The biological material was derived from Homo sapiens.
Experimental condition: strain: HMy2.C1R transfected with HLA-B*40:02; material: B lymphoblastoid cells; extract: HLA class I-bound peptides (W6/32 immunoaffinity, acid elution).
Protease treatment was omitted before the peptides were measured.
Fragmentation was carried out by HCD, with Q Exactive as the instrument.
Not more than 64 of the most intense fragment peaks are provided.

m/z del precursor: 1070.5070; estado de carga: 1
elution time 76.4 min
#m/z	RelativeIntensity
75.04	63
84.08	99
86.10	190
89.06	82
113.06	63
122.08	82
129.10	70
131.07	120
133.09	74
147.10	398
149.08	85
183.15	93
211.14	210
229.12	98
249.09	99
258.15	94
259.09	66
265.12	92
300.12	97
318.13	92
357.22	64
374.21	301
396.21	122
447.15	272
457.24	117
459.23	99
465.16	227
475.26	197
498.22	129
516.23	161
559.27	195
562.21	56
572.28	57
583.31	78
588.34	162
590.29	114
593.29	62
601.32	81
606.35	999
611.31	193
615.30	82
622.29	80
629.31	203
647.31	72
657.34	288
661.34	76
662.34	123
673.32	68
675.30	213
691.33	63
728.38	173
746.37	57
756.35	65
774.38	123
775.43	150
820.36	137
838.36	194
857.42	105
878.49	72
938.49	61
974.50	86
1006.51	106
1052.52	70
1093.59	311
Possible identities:
* SETM[Oxidation]PLYTL 99%
Modified residues: oxidation on M4; Elemental formula: C47H75N9O17S; Theoretical neutral mass: 1069.5002 Da; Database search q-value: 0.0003; Protein: RNA polymerase II subunit A C-terminal domain phosphatase (CTDP1, Q9Y5B0); Species: Homo sapiens; Neutral mass: 1069.500 Da
Matched peaks:
m/z 86.10: Imm-L/I
m/z 318.13: b3
m/z 374.21: int(PLY)
m/z 396.21: y3
m/z 447.15: b4-H2O
m/z 459.23: int(TM[Oxidation]PL)
m/z 465.16: b4
m/z 475.26: int(PLYT)
m/z 498.22: b5-CH4SO
m/z 562.21: b5
m/z 588.34: y5-H2O
m/z 606.35: y5
m/z 611.31: b6-CH4SO
m/z 647.31: a6
m/z 675.30: b6
m/z 820.36: b7-H2O
m/z 838.36: b7
m/z 1006.51: parent-CH4SO